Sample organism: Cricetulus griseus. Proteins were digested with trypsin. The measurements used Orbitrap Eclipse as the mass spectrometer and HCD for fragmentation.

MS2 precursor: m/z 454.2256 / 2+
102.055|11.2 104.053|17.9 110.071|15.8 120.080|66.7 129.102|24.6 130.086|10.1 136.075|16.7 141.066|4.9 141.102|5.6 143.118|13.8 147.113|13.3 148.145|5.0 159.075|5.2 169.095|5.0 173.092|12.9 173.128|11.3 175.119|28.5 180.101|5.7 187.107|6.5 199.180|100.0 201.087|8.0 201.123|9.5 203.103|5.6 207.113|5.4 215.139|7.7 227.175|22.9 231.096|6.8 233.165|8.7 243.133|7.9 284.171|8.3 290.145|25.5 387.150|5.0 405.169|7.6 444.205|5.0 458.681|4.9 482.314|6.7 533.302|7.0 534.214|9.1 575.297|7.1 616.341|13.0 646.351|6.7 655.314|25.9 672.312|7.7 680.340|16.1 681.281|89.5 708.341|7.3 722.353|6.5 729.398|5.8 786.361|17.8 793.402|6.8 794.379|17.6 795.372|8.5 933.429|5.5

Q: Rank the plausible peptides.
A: IIFEDDR
Certainty: firm, 99%

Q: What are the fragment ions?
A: y1+ (175.119) | y2+ (290.145) | y3+ (405.169) | y4+ (534.214) | y5+ (681.281) | b2+ (227.175) | a2+ (199.180) | imm(E) (102.055) | imm(F) (120.080)

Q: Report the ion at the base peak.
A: The ion at m/z 199.180 is a2+, corresponding to the first 2 residues (II), charge 1+, minus CO.